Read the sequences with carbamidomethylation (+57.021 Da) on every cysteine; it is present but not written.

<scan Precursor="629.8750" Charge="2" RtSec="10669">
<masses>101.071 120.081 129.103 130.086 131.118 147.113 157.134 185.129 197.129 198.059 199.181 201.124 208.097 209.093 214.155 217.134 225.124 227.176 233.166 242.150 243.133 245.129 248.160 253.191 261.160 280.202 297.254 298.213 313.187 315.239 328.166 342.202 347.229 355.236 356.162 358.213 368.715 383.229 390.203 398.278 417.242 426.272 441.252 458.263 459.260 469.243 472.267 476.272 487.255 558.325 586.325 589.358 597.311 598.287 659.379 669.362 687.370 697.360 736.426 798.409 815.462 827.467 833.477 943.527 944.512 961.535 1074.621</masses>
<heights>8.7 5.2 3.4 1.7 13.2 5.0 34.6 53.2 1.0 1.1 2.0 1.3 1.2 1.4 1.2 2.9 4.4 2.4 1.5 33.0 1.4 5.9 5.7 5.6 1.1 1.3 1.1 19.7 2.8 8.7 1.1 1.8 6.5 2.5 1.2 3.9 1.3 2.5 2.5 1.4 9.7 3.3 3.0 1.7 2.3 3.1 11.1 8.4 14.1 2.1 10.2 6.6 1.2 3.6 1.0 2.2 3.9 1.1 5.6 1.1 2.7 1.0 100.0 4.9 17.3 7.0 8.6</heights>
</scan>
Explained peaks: y7 = 833.477, b2 = 185.129, a2 = 157.134, internal-LQ = 242.150, b3 = 298.213, y8-NH3 = 944.512, internal-PFLE = 487.255, y8-H2O++ = 472.267, internal-PFLEV = 586.325, y7++ = 417.242, immonium Q = 101.071, y9 = 1074.621, y4 = 476.272, y8 = 961.535, y5 = 589.358, y3 = 347.229, internal-PF = 245.129, y2 = 248.160, y6 = 736.426, immonium F = 120.081, y1 = 147.113, y8-H2O = 943.527, internal-LE-H2O = 225.124, internal-PFL = 358.213, internal-PFLEVT = 687.370, y1-H2O = 129.103, b4 = 426.272, internal-PF-CO = 217.134, y7-H2O = 815.462, internal-LLQ = 355.236, internal-FLE = 390.203, internal-LL = 227.176, internal-LL-CO = 199.181, internal-LEV = 342.202, y1-NH3 = 130.086, y4-H2O = 458.263, internal-FL-CO = 233.166, internal-LE = 243.133, a4 = 398.278, internal-VT = 201.124, b3-H2O = 280.202, y6++ = 368.715, internal-LQ-CO = 214.155, internal-FL = 261.160
Top candidate: ALLQPFLEVTK
Certainty: 99%
Modified residues: none
Calculated monoisotopic mass: 1257.7333 Da
Mass error: +1.7 ppm
Share of listed intensity explained: 87%
From protein: L-xylulose reductase (DCXR, Q7Z4W1)
Location: 87-97

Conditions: The biological source of the sample is Homo sapiens. Fragmentation technique: HCD.